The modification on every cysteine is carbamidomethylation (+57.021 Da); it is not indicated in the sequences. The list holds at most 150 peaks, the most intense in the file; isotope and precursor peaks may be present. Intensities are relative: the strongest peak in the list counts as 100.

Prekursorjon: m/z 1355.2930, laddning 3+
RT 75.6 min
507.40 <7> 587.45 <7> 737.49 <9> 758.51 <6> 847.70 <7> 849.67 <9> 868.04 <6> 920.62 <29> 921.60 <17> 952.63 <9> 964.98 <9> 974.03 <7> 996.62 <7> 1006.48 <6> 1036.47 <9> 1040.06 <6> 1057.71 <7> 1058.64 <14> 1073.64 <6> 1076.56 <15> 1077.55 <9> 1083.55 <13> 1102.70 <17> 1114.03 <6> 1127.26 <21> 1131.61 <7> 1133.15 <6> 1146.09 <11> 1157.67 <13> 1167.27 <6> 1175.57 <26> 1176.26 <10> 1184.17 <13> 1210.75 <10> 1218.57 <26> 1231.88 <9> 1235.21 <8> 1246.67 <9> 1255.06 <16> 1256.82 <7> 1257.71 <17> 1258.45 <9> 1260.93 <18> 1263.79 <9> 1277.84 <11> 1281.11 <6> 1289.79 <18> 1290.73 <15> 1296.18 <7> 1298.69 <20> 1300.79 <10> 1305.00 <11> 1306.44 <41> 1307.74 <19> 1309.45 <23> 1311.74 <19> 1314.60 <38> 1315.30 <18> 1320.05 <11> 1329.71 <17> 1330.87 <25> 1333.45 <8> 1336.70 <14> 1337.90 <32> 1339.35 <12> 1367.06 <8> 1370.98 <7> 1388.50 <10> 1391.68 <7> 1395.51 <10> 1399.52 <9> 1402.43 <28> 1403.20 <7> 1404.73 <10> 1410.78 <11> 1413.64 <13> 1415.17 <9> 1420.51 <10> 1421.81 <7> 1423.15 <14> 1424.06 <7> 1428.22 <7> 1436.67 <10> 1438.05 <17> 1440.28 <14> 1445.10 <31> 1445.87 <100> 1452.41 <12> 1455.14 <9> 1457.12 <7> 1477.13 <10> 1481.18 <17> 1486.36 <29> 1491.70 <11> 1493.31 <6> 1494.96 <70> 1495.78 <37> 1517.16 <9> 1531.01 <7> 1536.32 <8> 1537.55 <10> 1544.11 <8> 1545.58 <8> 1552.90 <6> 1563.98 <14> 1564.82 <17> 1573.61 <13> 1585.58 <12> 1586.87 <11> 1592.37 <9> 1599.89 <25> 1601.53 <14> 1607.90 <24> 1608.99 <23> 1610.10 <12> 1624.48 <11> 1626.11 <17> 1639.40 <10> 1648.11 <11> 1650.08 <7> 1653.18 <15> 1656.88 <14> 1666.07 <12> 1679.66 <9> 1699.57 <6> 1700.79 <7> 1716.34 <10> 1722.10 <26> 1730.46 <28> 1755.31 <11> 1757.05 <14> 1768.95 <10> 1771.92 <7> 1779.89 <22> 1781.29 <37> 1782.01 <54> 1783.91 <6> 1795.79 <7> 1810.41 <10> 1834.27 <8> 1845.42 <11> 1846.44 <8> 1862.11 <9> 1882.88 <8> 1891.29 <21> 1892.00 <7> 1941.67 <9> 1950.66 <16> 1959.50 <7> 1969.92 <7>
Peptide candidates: not identified

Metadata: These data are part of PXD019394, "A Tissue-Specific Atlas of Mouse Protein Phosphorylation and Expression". The sample was obtained from Mus musculus. Experimental condition: run type: fraction series; material: brain; extract: whole proteome, in-gel tryptic digest; fraction: 9. Proteins were proteolysed with trypsin. Instrument and fragmentation method: LTQ Orbitrap, CID. Expect fragment mass errors of up to 0.5 m/z.